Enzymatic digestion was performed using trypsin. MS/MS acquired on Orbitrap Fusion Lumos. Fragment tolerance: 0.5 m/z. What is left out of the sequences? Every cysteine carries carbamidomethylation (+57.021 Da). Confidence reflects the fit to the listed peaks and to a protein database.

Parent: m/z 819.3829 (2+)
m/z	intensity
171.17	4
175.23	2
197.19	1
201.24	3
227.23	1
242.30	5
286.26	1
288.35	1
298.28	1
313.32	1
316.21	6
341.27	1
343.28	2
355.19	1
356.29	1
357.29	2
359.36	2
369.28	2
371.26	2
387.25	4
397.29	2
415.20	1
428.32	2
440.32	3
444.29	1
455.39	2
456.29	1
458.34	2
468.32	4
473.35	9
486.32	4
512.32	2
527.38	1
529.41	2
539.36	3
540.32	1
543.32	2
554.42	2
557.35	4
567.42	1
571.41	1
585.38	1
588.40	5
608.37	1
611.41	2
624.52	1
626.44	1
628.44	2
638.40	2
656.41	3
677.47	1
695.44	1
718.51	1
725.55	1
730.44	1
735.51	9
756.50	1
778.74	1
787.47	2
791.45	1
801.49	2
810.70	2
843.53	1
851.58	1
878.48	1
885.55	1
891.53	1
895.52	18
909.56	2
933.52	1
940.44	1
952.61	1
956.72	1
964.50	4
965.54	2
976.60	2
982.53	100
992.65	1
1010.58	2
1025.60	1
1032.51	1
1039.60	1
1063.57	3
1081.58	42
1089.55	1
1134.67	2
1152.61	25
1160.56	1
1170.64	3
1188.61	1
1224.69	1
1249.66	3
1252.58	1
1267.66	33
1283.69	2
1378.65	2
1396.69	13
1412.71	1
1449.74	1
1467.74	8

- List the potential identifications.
  1. GLAEDAVSCFDNAIR: 99%

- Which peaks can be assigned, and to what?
  982.53 = y8, 1081.58 = y9, 1267.66 = y11, 1152.61 = y10, 895.52 = y7, 1396.69 = y12, 473.35 = y4, 735.51 = y6, 1467.74 = y13, 242.30 = b3, 588.40 = y5, 557.35 = b6, 964.50 = y8-18, 171.17 = b2, 468.32 = b5-18, 486.32 = b5, 1063.57 = y9-18, 539.36 = b6-18, 1249.66 = y11-18, 656.41 = b7, 1378.65 = y12-18, 529.41 = a6, 343.28 = a4, 175.23 = y1, 359.36 = y3, 455.39 = y4-18

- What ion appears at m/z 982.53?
  The peak at m/z 982.53 belongs to y8, i.e. the last 8 residues (SCFDNAIR), charge 1+.